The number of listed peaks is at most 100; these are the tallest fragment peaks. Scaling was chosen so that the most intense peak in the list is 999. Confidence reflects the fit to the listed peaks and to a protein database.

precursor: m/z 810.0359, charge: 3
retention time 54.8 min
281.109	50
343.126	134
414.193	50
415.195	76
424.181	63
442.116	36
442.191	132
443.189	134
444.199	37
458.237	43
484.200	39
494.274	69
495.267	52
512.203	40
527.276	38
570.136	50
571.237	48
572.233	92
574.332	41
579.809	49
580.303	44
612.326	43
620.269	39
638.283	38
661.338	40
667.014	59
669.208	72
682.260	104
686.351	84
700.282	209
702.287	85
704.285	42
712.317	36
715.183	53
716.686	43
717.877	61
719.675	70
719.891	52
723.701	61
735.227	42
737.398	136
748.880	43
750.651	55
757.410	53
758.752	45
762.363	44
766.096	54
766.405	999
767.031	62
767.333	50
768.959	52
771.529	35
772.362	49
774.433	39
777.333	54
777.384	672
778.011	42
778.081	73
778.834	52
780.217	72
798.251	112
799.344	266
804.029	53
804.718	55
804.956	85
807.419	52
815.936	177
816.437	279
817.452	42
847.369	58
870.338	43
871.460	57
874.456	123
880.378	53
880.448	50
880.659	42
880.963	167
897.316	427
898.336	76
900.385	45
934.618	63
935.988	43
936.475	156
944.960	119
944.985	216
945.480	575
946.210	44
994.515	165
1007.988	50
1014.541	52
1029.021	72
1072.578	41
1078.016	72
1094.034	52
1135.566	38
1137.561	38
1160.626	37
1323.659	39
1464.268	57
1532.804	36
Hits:
1) SGES[Phospho]VEEVPLYGNLHYLQTGR (0.80)
2) S[Phospho]GESVEEVPLYGNLHYLQTGR (0.20)
The doubt is over which residue is modified.
Precursor neutral mass: 2427.086 Da
Assignments for the first candidate: 574.332 [y5] | 737.398 [y6] | 874.456 [y7] | 494.274 [y8++] | 579.809 [y10++] | 661.338 [y11++] | 717.877 [y12++] | 766.405 [y13++] | 815.936 [y14++] | 880.448 [y15++] | 944.985 [y16++] | 994.515 [y17++] | 1078.016 [y18++] | 669.208 [b6] | 798.251 [b7] | 897.316 [b8] | 757.410 [y13-H2O++] | 807.419 [y14-NH3++] | 871.460 [y15-H2O++] | 935.988 [y16-H2O++] | 936.475 [y16-NH3++] | 1029.021 [y18-H3PO4++] | 343.126 [b4-H3PO4] | 442.191 [b5-H3PO4] | 571.237 [b6-H3PO4] | 700.282 [b7-H3PO4] | 799.344 [b8-H3PO4] | 777.384 [precursor-H3PO4+++] | 804.029 [precursor-H2O+++] | 816.437 [y14++ isotope]

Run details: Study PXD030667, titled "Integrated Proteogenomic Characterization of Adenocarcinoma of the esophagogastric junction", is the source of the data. The sample derives from Homo sapiens. The digest was prepared with trypsin. Instrument = autoflex.